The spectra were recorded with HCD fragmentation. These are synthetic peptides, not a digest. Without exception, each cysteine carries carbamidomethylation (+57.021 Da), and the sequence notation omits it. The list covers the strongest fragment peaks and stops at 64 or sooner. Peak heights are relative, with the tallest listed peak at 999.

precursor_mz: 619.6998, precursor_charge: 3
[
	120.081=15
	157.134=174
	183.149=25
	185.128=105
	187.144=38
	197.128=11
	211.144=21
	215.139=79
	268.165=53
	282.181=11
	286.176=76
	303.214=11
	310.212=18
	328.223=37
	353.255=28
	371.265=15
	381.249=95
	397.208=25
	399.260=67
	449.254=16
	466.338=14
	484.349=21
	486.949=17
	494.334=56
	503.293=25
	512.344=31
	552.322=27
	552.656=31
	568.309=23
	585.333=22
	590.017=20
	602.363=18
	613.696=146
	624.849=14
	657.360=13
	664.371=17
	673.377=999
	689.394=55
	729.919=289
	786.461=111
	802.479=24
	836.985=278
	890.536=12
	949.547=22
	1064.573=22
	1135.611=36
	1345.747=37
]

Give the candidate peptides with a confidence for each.
ALTLLPIADFLSVAERK
Confidence: confident
Lower-ranked matches: -

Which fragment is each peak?
immonium F 120.081
a2 157.134
internal-LP-28 183.149
b2 185.128
internal-LT-28 187.144
internal-LT-18 197.128
internal-LP 211.144
internal-LT 215.139
b3-18 268.165
internal-PIA 282.181
b3 286.176
y2 303.214
internal-LTL-18 310.212
internal-LTL 328.223
a4 371.265
b4-18 381.249
internal-PIAD 397.208
b4 399.260
a5 484.349
b5-18 494.334
y4 503.293
b5 512.344
y10(2+) 568.309
y5-17 585.333
y5 602.363
p-18(3+) 613.696
y11(2+) 624.849
internal-PIADFL 657.360
y12-18(2+) 664.371
y12(2+) 673.377
y6 689.394
y13(2+) 729.919
y14(2+) 786.461
y7 802.479
y15(2+) 836.985
b9-18 890.536
y8 949.547
y9 1064.573
y10 1135.611
y12 1345.747

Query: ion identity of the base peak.
m/z 673.377 is due to y12(2+), that is, the last 12 residues (PIADFLSVAERK), charge 2+.

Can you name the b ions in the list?
b2, b3, b4 and b5.

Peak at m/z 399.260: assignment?
The ion b4 accounts for m/z 399.260: the first 4 residues (ALTL), charge 1+.